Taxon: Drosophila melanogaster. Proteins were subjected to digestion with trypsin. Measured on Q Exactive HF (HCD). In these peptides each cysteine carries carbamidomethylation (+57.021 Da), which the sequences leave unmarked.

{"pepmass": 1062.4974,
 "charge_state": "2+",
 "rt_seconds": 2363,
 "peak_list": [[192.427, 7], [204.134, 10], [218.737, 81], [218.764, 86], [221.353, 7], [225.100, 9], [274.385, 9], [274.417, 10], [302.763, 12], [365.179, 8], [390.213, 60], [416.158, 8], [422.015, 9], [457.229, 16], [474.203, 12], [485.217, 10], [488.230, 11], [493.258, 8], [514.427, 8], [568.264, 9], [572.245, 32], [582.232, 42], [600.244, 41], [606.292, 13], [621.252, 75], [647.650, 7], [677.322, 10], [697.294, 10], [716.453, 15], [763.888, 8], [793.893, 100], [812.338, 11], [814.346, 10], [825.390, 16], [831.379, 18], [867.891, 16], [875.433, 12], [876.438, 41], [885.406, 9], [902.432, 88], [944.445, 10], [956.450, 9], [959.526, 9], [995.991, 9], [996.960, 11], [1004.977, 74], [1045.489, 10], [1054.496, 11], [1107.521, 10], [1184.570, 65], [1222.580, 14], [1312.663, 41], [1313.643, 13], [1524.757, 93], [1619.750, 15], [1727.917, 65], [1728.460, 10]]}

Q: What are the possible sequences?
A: DPYSHPDKPGQPQATDWGK
Match probability: 99%

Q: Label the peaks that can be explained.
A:
ion	m/z
y14	1524.76
y8	902.43
y18++	1004.98
y11	1184.57
y3	390.21
b5-H2O	582.23
b5	600.24
y12	1312.66
a5	572.25
b16++	867.89
b15	1619.75
y5	606.29
int(PYSH)	485.22
b6	697.29
y6	677.32
y2	204.13
int(SH)	225.10
y8-NH3	885.41
y17++	956.45

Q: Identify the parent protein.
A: Bent, isoform F (bt, D1YSG0), residues 5465 to 5483.